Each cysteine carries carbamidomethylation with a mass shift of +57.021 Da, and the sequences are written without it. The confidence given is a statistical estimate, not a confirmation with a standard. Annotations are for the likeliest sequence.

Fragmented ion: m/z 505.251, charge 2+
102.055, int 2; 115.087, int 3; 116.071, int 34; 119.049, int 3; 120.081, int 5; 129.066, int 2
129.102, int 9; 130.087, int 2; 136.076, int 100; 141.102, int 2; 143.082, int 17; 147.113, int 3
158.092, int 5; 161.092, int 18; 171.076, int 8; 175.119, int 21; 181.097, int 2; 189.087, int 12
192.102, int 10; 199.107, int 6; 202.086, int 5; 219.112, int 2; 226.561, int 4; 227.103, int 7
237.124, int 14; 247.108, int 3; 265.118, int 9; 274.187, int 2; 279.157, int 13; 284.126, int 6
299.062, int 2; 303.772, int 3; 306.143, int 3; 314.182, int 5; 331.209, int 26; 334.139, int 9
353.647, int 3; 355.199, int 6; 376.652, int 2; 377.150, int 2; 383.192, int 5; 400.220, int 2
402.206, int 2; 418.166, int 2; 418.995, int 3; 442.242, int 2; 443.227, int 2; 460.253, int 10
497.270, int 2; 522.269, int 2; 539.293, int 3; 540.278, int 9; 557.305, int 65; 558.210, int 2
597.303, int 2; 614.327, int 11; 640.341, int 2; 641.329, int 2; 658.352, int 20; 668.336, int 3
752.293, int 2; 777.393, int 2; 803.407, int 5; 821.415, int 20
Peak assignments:
y1	175.119
y2	274.187
y3	331.209
y4	460.253
y5	557.305
y5(2+)	279.157
y6	658.352
y7	821.415
b2	189.087
y1-17	158.092
y3-17	314.182
y4-18	442.242
y4-17	443.227
y5-18	539.293
y5-17	540.278
y6-18	640.341
y6-17	641.329
y7-18	803.407
y7-18(2+)	402.206
b2-18	171.076
b3-18	334.139
a2	161.092
internal TP-18	181.097
internal TP	199.107
internal PE	227.103
internal TY-28	237.124
internal TY-18	247.108
internal TY	265.118
internal PEG	284.126
internal PEGV	383.192
Imm-E	102.055
Imm-Y	136.076
Interpretation: STYTPEGVR, 0.99
Mods: none
Chemical formula: C43H68N12O16
Theoretical neutral mass: 1008.4876 Da
Backbone bonds with an ion: 7 of 8
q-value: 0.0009
Neutral mass: 1008.487 Da

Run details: Material from Drosophila melanogaster was analysed. Recorded for this sample: extract: affinity pull-down. Proteolysis: trypsin. Instrument: Q Exactive, HCD.